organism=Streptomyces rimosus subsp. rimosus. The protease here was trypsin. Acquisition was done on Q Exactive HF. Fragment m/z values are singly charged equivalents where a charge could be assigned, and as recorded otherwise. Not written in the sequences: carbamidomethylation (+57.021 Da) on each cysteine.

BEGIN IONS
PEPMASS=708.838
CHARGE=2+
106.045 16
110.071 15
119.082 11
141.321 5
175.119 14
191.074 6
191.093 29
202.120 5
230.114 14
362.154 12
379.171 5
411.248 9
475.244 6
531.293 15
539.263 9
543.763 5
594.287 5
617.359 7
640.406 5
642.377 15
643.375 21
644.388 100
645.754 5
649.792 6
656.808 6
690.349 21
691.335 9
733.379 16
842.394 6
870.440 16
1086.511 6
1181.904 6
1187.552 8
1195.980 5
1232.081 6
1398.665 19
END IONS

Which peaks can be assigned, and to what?
y1 at 175.12, y5 at 531.29, y7 at 733.38, y8 at 870.44, y10 at 1086.51, y10++ at 543.76, y11 at 1187.55, y11++ at 594.29, b2 at 230.11, y12-NH3++ at 649.79, a2 at 202.12, H immonium at 110.07

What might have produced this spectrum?
1) TQTTDHTTPTSAR (0.99)

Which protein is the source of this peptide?
4-hydroxyphenylpyruvate dioxygenase (hpd, A0ABY3Z7P3), residues 2 to 14.

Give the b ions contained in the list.
b2.